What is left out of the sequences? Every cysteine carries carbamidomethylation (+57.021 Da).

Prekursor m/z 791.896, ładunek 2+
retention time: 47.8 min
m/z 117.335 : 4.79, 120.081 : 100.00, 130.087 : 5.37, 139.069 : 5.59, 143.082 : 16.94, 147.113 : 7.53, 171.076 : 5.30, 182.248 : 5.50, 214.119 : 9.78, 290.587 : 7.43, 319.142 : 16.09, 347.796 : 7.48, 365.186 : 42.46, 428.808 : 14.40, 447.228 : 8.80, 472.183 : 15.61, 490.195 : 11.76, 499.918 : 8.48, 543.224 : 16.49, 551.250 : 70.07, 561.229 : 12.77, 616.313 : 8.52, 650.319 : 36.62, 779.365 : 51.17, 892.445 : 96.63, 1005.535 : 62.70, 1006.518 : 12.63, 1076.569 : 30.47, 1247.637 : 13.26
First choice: STFGNALIEVGESMK
Probability: 0.99
PTMs: none | Calculated mass: 1581.7709 Da | Explained intensity: 80% | Bond coverage: 9 of 14 | Protein match: Endophilin-A3 (SH3GL3, Q99963) | Organism: Homo sapiens | Measured neutral mass: 1581.777 Da
Ion assignments:
  147.113 y1
  365.186 y3
  551.250 y5
  650.319 y6
  779.365 y7
  892.445 y8
  1005.535 y9
  1076.569 y10
  1247.637 y12
  130.087 y1-NH3
  171.076 b2-H2O
  490.195 b5-NH3
  561.229 b6-NH3
  319.142 int. FGN
  120.081 imm. F

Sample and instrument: Sample source (organism): Homo sapiens. Note that fragmentation was by HCD.